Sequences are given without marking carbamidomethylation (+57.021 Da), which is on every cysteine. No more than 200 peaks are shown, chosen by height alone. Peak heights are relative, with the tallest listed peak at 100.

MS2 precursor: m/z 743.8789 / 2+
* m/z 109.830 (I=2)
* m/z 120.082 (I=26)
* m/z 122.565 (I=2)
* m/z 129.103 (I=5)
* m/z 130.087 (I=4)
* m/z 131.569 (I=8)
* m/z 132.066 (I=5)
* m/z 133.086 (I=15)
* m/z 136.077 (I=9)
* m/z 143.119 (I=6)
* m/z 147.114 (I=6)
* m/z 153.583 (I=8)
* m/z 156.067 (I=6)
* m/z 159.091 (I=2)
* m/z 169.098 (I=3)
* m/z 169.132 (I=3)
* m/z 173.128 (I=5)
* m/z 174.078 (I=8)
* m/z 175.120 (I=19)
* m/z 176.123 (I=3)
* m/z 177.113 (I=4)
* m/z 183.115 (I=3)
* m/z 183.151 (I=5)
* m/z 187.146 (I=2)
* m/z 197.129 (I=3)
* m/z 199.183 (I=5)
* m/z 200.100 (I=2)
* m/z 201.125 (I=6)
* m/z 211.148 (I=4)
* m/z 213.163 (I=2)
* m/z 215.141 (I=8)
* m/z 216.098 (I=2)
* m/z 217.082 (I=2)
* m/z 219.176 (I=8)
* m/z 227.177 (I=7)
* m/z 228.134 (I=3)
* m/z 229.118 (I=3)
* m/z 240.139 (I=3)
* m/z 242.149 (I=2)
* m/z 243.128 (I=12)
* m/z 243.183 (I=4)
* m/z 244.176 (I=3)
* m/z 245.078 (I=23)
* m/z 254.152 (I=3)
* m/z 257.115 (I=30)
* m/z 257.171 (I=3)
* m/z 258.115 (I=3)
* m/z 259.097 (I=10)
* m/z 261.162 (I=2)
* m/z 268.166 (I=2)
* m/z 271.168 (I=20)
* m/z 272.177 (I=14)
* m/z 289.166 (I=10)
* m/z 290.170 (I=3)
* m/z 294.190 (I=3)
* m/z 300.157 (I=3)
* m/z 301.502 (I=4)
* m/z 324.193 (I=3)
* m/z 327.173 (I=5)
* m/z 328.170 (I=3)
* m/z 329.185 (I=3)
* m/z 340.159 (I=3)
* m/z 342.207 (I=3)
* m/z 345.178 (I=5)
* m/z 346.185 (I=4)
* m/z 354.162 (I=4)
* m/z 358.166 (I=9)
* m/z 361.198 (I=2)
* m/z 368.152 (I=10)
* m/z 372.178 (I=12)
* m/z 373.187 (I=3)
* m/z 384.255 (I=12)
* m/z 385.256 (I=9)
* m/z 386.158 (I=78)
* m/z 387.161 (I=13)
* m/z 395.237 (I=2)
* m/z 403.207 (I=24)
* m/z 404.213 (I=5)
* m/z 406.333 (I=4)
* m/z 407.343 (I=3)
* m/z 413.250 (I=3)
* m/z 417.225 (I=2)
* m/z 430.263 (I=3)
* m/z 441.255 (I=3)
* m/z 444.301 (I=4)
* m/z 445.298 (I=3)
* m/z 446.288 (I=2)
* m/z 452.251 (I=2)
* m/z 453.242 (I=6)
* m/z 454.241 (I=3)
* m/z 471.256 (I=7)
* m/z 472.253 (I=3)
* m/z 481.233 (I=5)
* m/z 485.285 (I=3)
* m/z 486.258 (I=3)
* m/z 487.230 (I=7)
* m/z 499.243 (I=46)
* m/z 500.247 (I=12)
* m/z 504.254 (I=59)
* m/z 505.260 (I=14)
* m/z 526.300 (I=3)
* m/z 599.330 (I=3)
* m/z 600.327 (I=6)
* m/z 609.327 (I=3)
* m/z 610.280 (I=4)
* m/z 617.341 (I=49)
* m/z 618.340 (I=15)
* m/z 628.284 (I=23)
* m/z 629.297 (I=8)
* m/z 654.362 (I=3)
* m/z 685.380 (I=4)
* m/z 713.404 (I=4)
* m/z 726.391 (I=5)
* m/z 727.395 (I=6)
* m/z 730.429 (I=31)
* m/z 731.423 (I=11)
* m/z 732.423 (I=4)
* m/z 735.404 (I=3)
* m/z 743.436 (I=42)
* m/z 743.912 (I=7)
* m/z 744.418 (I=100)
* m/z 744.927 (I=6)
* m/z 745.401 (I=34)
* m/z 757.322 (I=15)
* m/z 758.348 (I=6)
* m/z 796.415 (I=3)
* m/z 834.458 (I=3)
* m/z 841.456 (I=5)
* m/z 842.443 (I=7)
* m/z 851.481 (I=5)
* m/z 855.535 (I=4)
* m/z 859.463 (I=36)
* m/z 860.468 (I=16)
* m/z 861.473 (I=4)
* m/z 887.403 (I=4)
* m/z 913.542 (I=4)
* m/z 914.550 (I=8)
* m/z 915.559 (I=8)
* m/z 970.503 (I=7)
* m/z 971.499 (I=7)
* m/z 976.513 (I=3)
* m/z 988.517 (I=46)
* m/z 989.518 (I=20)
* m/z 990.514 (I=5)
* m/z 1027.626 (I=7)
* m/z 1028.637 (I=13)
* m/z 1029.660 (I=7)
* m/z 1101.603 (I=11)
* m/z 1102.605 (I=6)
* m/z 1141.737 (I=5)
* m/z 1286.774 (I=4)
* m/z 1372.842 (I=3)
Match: (fo)-LDELEELLTNNR
Assignment confidence: 90%
Other candidates: none
Elemental formula: C62H103N17O25
Calculated monoisotopic mass: 1485.7311 Da
Precursor error: +8.2 ppm
Matched intensity: 51%
Cleavages seen: 10 of 11
Protein match: NADH dehydrogenase [ubiquinone] iron-sulfur protein 2, mitochondrial (NDUFS2, O75306)
Organism: Homo sapiens
Assignments: y1 at 175.12; y1 M+1 at 176.12; internal LT-CO at 187.15; internal LT-H2O at 197.13; internal LL-CO at 199.18; internal LT at 215.14; internal TN at 216.10; internal DE-CO at 217.08; internal LL at 227.18; a2 at 229.12; internal DE at 245.08; b2 at 257.12; b2 M+1 at 258.12; y2 at 289.17; y2 M+1 at 290.17; internal LTN at 329.19; a3 at 358.17; b3-H2O at 368.15; internal ELE at 372.18; b3 at 386.16; b3 M+1 at 387.16; y3 at 403.21; y3 M+1 at 404.21; b4-H2O at 481.23; y4-NH3 at 487.23; b4 at 499.24; b4 M+1 at 500.25; y4 at 504.25; y4 M+1 at 505.26; y5-H2O at 599.33; b5-H2O at 610.28; y5 at 617.34; y5 M+1 at 618.34; b5 at 628.28; y6-NH3 at 713.40; y6 at 730.43; b6 at 757.32; y7-H2O at 841.46; y7-NH3 at 842.44; y7 at 859.46; y7 M+1 at 860.47; y7 M+2 at 861.47; y8-H2O at 970.50; y8-NH3 at 971.50; y8 at 988.52; y8 M+1 at 989.52; y8 M+2 at 990.51; y9 at 1101.60; y9 M+1 at 1102.61

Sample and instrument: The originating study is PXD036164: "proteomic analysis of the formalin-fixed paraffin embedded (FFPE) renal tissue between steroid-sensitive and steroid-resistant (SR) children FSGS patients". Sample organism: Homo sapiens. Conditions of this sample: material: kidney biopsy, formalin-fixed paraffin-embedded; clinical group: focal segmental glomerulosclerosis (children). Protease: trypsin. Note that the data were acquired on Q Exactive HF with HCD fragmentation.